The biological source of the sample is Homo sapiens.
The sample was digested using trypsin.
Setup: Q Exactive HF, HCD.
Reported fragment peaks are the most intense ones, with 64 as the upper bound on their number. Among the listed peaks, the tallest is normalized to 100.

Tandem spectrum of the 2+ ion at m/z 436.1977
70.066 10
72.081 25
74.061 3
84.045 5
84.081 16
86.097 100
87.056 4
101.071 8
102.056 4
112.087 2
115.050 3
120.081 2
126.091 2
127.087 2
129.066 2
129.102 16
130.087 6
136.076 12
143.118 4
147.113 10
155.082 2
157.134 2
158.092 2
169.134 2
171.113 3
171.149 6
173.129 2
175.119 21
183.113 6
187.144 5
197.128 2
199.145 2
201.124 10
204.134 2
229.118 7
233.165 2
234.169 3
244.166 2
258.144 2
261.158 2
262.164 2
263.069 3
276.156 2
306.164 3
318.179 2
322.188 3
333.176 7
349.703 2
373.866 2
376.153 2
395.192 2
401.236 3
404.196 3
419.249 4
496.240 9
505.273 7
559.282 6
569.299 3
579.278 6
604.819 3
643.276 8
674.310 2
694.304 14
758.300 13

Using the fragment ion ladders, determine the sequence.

Converting the precursor at m/z 436.1977 (2+) to neutral mass gives 870.381 Da.

Starting from water plus a proton (19.018), the y series reads from the C-terminus:
y1 147.113: +128.095 = K
y2 276.156: +129.043 = E
y3 333.176: +57.020 = G
y4 496.240: +163.064 = Y
y5 643.276: +147.036 = M(+15.99)
y6 758.300: +115.024 = D
Last y ion to whole peptide (MH+): 113.09 = L/I

b series | from N-terminus | start H+ (1.007):
b2 229.118: +228.111 = a gap, perhaps D + L/I, or E + V, or M + P
b3 376.153: +147.035 = M(+15.99)

The peptide that matches is LDM[+15.9949]YGEK, with a calculated mass of 870.379 Da. Note that the steps do not separate L from I.

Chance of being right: 99%
Annotated peaks: y1 (147.113), y2 (276.156), y3 (333.176), y4 (496.240), y5 (643.276), y6 (758.300), b2 (229.118), b3 (376.153), y1-H2O (129.102), y1-NH3 (130.087), y2-H2O (258.144), y5-CH4SO (579.278), y6-CH4SO (694.304), a2 (201.124), p-CH4SO++ (404.196), int(DM[+15.9949]) (263.069), imm E-H2O (84.045), imm K-NH3 (84.081), imm L/I (86.097), imm E (102.056), imm Y (136.076)